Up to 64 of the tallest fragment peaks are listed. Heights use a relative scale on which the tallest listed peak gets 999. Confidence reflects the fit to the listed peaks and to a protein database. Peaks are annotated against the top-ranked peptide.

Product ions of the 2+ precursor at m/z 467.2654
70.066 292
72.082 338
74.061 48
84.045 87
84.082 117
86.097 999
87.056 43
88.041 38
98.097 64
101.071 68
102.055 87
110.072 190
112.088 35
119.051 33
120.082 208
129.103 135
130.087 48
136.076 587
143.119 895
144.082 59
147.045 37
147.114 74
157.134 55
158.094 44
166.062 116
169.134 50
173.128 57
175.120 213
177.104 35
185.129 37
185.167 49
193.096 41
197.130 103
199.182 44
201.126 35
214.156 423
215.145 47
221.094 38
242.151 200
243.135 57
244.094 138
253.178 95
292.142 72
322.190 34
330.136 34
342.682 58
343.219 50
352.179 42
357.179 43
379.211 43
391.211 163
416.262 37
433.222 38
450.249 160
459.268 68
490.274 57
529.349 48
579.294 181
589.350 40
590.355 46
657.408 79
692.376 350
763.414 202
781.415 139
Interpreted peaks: 86.097 (immonium L/I) | 143.119 (a1) | 214.156 (a2) | 692.376 (y6) | 175.120 (y1) | 120.082 (immonium F) | 763.414 (y7) | 242.151 (b2) | 579.294 (y5) | 450.249 (y4) | 84.045 (immonium E-H2O) | 102.055 (immonium E) | 243.135 (int. IE) | 157.134 (int. AI-CO) | 158.094 (y1-NH3) | 379.211 (y3) | 433.222 (y4-NH3) | 185.129 (int. AI) | 112.088 (immonium R-NH3) | 322.190 (y2)
Top hit: (cam)-LAIEAGFR, probability 85%
Monoisotopic mass: 932.5080 Da
Precursor mass error: +8.9 ppm
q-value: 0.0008

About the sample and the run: In terms of species, the sample is from Homo sapiens. Cleaved with trypsin. Spectra were recorded on Q Exactive HF using HCD fragmentation.